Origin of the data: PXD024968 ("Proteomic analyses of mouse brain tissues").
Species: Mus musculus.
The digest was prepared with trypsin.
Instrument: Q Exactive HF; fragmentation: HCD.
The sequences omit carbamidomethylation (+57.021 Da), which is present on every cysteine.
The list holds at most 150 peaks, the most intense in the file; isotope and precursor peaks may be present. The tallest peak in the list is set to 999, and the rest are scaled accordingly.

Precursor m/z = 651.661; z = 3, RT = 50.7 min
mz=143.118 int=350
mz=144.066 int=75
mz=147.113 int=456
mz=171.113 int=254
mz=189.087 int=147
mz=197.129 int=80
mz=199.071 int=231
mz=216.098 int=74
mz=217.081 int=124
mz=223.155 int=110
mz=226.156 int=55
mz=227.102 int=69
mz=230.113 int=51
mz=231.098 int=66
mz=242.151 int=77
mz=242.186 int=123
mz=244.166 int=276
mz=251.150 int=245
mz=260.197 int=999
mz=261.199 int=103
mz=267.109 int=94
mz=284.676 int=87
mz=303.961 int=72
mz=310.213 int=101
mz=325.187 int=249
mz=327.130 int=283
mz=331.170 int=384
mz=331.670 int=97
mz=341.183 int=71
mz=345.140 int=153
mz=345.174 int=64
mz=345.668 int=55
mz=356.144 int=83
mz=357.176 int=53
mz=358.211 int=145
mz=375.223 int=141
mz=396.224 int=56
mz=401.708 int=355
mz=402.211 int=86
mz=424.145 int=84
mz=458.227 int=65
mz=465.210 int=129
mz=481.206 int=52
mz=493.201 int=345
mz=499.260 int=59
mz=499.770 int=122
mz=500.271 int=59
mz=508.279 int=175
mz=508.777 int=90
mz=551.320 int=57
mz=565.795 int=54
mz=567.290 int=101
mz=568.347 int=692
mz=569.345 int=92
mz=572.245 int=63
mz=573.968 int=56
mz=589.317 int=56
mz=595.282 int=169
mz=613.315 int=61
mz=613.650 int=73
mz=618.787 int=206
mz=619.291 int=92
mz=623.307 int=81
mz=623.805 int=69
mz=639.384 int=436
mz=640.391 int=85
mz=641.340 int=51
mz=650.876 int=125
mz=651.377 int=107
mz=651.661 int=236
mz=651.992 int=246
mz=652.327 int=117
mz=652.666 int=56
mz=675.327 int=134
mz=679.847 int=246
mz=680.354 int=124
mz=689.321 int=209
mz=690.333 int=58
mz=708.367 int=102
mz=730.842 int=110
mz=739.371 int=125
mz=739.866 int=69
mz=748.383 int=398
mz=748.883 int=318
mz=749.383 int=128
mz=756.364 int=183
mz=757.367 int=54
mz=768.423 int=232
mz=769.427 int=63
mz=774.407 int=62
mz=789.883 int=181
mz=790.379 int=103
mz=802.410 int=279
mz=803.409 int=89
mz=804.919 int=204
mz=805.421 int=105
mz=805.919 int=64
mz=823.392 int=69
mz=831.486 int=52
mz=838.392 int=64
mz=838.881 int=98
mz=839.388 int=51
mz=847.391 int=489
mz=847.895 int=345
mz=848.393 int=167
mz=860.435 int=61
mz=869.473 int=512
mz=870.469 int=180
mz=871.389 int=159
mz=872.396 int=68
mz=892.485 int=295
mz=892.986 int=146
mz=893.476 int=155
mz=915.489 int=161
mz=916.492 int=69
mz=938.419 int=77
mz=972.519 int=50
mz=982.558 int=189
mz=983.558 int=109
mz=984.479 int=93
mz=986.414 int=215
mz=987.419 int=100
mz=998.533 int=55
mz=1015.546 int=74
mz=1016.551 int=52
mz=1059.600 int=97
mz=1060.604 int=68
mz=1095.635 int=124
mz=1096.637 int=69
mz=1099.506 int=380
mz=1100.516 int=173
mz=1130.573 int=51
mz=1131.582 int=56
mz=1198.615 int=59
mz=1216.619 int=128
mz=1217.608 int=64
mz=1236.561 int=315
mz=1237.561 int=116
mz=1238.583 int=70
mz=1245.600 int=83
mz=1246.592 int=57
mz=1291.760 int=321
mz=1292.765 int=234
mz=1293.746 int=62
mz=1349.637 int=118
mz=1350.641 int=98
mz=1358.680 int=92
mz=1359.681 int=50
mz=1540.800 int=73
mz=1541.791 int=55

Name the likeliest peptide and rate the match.
  DTQLHLDDALRGQDDLK, secure

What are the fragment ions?
147.113 y1
189.087 a2
199.071 b2-H2O
217.081 b2
242.186 y2-H2O
260.197 y2
261.199 y2 isotope
327.130 b3-H2O
345.140 b3
375.223 y3
458.227 b4
481.206 internal HLDD
499.770 y9-NH3 2+
500.271 y9-NH3 2+ isotope
508.279 y9 2+
508.777 y9 2+ isotope
565.795 y10 2+
567.290 a5
595.282 b5
613.315 y16 3+
613.650 y16 3+ isotope
623.307 y11 2+
623.805 y11 2+ isotope
651.661 precursor 3+
651.992 precursor 3+ isotope
652.327 precursor 3+ 2nd isotope
652.666 precursor 3+ 3rd isotope
675.327 y6
679.847 y12 2+
680.354 y12 2+ isotope
708.367 b6
739.371 y13-H2O 2+
739.866 y13-H2O 2+ isotope
748.383 y13 2+
748.883 y13 2+ isotope
749.383 y13 2+ 2nd isotope
789.883 b14 2+
790.379 b14 2+ isotope
804.919 y14 2+
805.421 y14 2+ isotope
805.919 y14 2+ 2nd isotope
823.392 b7
838.392 b15-H2O 2+
838.881 b15-NH3 2+
839.388 b15-NH3 2+ isotope
847.391 b15 2+
847.895 b15 2+ isotope
848.393 b15 2+ 2nd isotope
860.435 y15-NH3 2+
938.419 b8
998.533 y9-NH3
1015.546 y9
1016.551 y9 isotope
1130.573 y10
1131.582 y10 isotope
1245.600 y11
1358.680 y12
1359.681 y12 isotope
Probable second peptide in the scan: VAPEEHPVLLTEAPLNPK/3 at m/z 652.03, with b2 171.113, y2 244.166, y3 358.211, y5 568.347, y6 639.384, y7 768.423, y8 869.473, b9 972.519, y9 982.558, y10 1095.635, y12 1291.760